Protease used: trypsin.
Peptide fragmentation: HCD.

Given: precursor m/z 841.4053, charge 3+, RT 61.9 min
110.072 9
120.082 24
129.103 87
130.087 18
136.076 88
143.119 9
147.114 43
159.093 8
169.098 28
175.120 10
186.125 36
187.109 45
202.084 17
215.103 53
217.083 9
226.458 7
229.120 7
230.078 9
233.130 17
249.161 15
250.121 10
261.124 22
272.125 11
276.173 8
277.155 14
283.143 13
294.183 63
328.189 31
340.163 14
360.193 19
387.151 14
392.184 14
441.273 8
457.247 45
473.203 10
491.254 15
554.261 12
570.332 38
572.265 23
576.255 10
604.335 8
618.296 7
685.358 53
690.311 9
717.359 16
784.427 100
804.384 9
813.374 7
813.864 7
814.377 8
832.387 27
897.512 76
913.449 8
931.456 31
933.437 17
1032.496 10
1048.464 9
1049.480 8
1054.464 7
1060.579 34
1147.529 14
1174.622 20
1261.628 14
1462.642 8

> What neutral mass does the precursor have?
M = (m/z − 1.00728) × 3 = 2521.194 Da.

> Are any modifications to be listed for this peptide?
Yes. The peptide carries the following: deamidation on N4.

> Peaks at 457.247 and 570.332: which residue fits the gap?
Measured gap 113.085 versus residue mass 113.084: a match to leucine or isoleucine (L/I).

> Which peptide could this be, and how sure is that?
VDGN(deam)GKPYVTDNSNYIVDLYFK, 98%

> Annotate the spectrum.
120.082 (Imm-F) | 129.103 (y1-H2O) | 130.087 (y1-NH3) | 136.076 (Imm-Y) | 147.114 (y1) | 186.125 (GK internal) | 187.109 (a2) | 202.084 (NS internal) | 215.103 (b2) | 217.083 (TD internal) | 229.120 (DL internal) | 230.078 (DN internal) | 233.130 (PY-CO internal) | 261.124 (PY internal) | 272.125 (b3) | 276.173 (y2-H2O) | 277.155 (y2-NH3) | 294.183 (y2) | 328.189 (IVD internal) | 360.193 (PYV internal) | 387.151 (b4) | 392.184 (DLY internal) | 441.273 (IVDL internal) | 457.247 (y3) | 491.254 (YIVD internal) | 554.261 (b6-H2O) | 570.332 (y4) | 572.265 (b6) | 685.358 (y5) | 690.311 (PYVTDN internal) | 784.427 (y6) | 814.377 (b8-H2O) | 832.387 (b8) | 897.512 (y7) | 913.449 (b9-H2O) | 931.456 (b9) | 1032.496 (b10) | 1060.579 (y8) | 1147.529 (b11) | 1174.622 (y9) | 1462.642 (b14)

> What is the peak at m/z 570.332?
m/z: 570.332 | Ion: y4 | Description: the last 4 residues (LYFK), charge 1+

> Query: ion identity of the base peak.
m/z 784.427 is labelled y6, which refers to the last 6 residues (VDLYFK), charge 1+.